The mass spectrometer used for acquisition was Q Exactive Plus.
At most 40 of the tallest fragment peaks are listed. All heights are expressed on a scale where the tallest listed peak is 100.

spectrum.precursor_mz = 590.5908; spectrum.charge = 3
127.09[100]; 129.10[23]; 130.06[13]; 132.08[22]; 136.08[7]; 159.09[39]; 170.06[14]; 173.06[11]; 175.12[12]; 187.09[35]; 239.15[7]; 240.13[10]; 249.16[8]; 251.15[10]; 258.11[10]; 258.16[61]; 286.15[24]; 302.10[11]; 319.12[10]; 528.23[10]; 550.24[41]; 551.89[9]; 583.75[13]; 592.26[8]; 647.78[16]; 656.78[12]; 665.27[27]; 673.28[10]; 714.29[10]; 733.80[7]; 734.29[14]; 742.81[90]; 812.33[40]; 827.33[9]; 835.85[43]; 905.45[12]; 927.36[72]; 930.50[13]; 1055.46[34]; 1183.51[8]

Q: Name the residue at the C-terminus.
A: The residue is arginine (R).

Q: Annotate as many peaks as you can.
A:
immonium W	159.09
internal GD	173.06
y1	175.12
internal EQ	258.11
a2	258.16
b2	286.15
internal GDE	302.10
y8++	528.23
y4	550.24
y9-NH3++	583.75
y9++	592.26
y10-H2O++	647.78
y10++	656.78
y5	665.27
y11++	714.29
y12-H2O++	733.80
y12-NH3++	734.29
y12++	742.81
y6	812.33
y13-NH3++	827.33
y13++	835.85
y7	927.36
y8	1055.46
y9	1183.51

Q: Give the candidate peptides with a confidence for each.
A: VWGDEQKDFDC(cam)NTR
Reliability: 0.99

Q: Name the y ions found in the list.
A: y1, y4, y5, y6, y7, y8, y9, y10, y11, y12 and y13.

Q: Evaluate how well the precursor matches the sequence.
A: By calculation the m/z is 590.5898, which means an error of +1.7 ppm.